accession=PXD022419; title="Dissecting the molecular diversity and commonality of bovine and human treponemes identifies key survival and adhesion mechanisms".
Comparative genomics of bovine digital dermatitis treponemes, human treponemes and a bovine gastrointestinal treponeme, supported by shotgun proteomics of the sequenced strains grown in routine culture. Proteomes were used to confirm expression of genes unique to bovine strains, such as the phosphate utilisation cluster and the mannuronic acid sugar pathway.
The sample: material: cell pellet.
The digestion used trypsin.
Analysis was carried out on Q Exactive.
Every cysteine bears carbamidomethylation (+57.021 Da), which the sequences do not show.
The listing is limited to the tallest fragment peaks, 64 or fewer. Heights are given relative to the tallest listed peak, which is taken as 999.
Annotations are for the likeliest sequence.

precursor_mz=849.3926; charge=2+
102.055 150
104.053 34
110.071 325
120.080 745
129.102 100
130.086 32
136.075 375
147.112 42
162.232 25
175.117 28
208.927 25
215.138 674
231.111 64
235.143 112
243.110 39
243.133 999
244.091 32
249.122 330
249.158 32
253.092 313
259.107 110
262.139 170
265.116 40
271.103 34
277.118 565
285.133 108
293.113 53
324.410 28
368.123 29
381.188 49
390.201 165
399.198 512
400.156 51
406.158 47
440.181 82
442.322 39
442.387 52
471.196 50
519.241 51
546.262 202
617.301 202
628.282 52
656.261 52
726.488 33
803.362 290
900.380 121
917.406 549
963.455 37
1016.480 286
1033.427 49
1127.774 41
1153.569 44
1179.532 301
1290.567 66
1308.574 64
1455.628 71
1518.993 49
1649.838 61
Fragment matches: 243.133 (b(2)); 120.080 (Imm-F); 215.138 (a(2)); 277.118 (int(EF)); 917.406 (y(8)); 399.198 (y(3)); 136.075 (Imm-Y); 249.122 (int(EF-CO)); 110.071 (Imm-H); 253.092 (int(HD)); 1179.532 (y(10)); 803.362 (y(7)); 1016.480 (y(9)); 617.301 (y(5)); 546.262 (y(4)); 262.139 (y(2)); 390.201 (b(3)); 102.055 (Imm-E); 900.380 (y(8)-NH3); 259.107 (int(EF-H2O)); 285.133 (int(FH)); 129.102 (y(1)-H2O); 440.181 (int(FEY)); 1455.628 (y(12)); 1290.567 (y(11)-H2O); 1308.574 (y(11)); 293.113 (int(EY)); 519.241 (b(4)); 400.156 (int(FHD)); 471.196 (int(AFHD)); 381.188 (y(3)-H2O); 406.158 (int(EFE)); 147.112 (y(1)); 265.116 (int(EY-CO)); 130.086 (y(1)-NH3)
Possible sequences: {"LEFEYVNGEAFHDK": "almost certain"}
Elemental formula: C78H108N18O25; Monoisotopic mass: 1696.7733 Da; Intensity explained: 89%; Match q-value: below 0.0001; Protein match: Multiple sugar transport system substrate-binding protein (HMPREF9195_01391, A0AA87NRL8); Protein positions: 69-82; Neutral mass: 1696.771 Da; Order taken from the database: L1-E2, G8-E9